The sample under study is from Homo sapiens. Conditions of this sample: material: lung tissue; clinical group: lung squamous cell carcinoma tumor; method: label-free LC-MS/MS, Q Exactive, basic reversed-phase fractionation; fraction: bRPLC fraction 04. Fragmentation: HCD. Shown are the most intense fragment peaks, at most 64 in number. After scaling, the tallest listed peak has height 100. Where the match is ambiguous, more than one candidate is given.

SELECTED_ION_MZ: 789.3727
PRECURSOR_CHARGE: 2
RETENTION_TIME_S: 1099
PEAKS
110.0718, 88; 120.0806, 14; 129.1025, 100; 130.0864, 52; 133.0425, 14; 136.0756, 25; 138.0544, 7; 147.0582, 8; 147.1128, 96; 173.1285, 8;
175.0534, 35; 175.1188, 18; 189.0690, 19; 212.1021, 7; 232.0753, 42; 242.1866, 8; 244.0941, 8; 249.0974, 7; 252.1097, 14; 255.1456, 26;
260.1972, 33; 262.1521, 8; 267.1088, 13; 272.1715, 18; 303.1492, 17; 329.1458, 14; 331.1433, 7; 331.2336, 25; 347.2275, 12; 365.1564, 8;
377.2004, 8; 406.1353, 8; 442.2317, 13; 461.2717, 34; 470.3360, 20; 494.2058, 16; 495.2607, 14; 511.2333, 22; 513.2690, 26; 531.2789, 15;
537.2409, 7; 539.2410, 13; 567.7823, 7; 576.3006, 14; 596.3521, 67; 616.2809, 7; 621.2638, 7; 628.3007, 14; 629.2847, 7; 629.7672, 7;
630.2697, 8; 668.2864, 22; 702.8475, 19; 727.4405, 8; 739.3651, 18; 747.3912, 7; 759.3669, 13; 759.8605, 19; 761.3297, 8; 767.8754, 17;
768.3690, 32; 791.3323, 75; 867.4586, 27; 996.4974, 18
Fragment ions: [(110.0718, "Imm-H"), (129.1025, "y1-H2O"), (130.0864, "y1-NH3"), (136.0756, "Imm-Y"), (147.0582, "a1"), (147.1128, "y1"), (175.0534, "b1"), (232.0753, "b2"), (242.1866, "y2-H2O"), (260.1972, "y2"), (303.1492, "a3"), (331.1433, "b3"), (347.2275, "y3"), (461.2717, "y4"), (576.3006, "y5"), (739.3651, "y6"), (867.4586, "y7"), (996.4974, "y8")]
Putative peptide: [+43.0058]-MGVNHEKYDNSLK
P(correct): 99%
Theoretical neutral mass: 1576.7304 Da; Precursor mass error: +0.3 ppm; Explained intensity: 46%; Backbone bonds with an ion: 11 of 12; From protein: Glyceraldehyde-3-phosphate dehydrogenase (GAPDH, P04406); Protein's organism: Homo sapiens; Precursor neutral mass: 1576.731 Da